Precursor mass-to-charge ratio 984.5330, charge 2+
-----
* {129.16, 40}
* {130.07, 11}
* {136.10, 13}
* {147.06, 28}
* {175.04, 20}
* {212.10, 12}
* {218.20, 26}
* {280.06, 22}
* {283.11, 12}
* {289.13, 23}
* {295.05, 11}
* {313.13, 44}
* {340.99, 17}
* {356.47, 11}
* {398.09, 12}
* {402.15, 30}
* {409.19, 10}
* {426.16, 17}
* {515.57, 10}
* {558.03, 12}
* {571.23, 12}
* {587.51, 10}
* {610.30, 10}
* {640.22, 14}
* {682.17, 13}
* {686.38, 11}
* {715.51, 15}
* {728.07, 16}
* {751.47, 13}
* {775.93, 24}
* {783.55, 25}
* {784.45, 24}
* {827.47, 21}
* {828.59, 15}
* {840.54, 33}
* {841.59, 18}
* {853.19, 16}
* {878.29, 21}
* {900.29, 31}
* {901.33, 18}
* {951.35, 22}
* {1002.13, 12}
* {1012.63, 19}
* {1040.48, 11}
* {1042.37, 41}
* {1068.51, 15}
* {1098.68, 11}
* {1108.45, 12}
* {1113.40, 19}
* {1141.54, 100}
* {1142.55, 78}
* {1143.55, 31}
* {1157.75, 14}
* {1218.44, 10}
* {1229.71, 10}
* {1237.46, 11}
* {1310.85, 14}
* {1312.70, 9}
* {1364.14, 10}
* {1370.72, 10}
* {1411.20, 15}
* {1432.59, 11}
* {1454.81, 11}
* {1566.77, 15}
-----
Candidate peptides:
1) (+42.01)-MDIRGAVDAAVPTNIIAAK	confident, 99%
Mods: acetylation on the N-terminus; Formula: C85H146N24O27S; Calculated mass: 1967.0510 Da; Precursor error: +0.2 ppm; Explained intensity: 42%; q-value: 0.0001; Stretches of unproven order: M1-R4, G5-A6, V7-D8, P12-A17
What each peak is: y1-H2O at 129.16, y1 at 147.06, y2 at 218.20, y3 or b2 at 289.13, b3 or y4 at 402.15, b4 at 558.03, b6 at 686.38, y8 at 827.47, y17²⁺ or b16²⁺ at 840.54, b8 at 900.29, b8 isotope at 901.33, b10 at 1042.37, y11 at 1068.51, b11 at 1141.54, b11 isotope at 1142.55, b15 or y16 at 1566.77

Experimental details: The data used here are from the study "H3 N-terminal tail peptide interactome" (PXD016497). The origin of the sample is Xenopus laevis. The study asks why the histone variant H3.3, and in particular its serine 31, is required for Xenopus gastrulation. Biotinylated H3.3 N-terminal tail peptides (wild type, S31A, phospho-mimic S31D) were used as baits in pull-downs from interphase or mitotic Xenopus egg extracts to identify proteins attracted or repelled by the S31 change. Sample conditions: material: egg extract; extract: biotinylated H3.3 N-terminal tail peptide pull-down, streptavidin beads. The proteins had been digested by trypsin. For these measurements the instrument was Orbitrap Fusion and fragmentation was done by HCD. Fragment m/z values are accurate only to about 0.5.